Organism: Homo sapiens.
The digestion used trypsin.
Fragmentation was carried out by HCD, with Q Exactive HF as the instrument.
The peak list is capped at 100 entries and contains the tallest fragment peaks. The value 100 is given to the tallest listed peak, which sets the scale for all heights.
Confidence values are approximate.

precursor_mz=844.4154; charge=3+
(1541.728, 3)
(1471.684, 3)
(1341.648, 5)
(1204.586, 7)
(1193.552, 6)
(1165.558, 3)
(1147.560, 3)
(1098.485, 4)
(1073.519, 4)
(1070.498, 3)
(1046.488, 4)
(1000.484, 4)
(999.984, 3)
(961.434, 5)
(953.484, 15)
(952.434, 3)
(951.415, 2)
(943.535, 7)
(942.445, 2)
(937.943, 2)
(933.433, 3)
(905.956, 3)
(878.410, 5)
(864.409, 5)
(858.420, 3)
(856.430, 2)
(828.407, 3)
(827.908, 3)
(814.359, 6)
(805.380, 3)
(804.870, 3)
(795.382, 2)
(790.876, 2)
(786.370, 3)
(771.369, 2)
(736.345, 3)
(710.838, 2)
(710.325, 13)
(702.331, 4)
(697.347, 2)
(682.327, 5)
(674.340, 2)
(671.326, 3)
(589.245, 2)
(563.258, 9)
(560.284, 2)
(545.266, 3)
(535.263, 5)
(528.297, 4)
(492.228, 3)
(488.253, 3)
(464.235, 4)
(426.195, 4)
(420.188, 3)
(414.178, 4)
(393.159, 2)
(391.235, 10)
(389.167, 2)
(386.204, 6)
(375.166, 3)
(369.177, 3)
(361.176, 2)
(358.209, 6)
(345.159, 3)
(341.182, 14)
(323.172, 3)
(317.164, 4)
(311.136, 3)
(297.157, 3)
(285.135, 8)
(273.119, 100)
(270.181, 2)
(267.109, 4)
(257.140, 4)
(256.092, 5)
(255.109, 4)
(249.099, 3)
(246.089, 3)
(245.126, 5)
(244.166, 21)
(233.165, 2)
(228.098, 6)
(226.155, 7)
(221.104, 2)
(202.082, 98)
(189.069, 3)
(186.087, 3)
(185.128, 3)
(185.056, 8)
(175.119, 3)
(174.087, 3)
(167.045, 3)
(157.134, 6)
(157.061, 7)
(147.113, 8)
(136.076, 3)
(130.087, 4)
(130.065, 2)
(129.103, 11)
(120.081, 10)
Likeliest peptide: SNAIFGMGVLAEHGGHPAQEHFPK, probability 0.99
Mods: none | Calculated mass: 2530.2176 Da | Error: +2.7 ppm | Intensity explained: 72% | Protein match: Importin-4 (IPO4, Q8TEX9) | Location: 917-940 | Organism: Homo sapiens
Fragment annotation: imm. F at 120.081 | y1-H2O at 129.103 | y1-NH3 at 130.087 | y1 at 147.113 | internal-AI-CO at 157.134 | a2 at 174.087 | b2-NH3 at 185.056 | internal-AI at 185.128 | internal-NA at 186.087 | internal-GM at 189.069 | b2 at 202.082 | y2-H2O at 226.155 | y2 at 244.166 | a3 at 245.126 | internal-GMG at 246.089 | internal-EH-H2O at 249.099 | b3-H2O at 255.109 | b3-NH3 at 256.092 | internal-HF-CO at 257.140 | internal-EH at 267.109 | internal-GVL at 270.181 | b3 at 273.119 | internal-HF at 285.135 | internal-PAQ at 297.157 | internal-GMGV at 345.159 | a4 at 358.209 | b4-NH3 at 369.177 | b4 at 386.204 | internal-HGGH at 389.167 | y3 at 391.235 | internal-FGMG at 393.159 | internal-EHF at 414.178 | internal-PAQE at 426.195 | y4 at 528.297 | internal-PAQEH at 563.258 | y12++ at 671.326 | internal-PAQEHF at 710.325 | y14++ at 771.369 | y15++ at 827.908 | y15++ 13C at 828.407 | y7 at 856.430 | y17++ at 905.956 | y8 at 953.484 | y19++ at 999.984 | y19++ 13C at 1000.484 | y20++ at 1073.519 | y10 at 1147.560 | y11 at 1204.586 | y12 at 1341.648 | y14 at 1541.728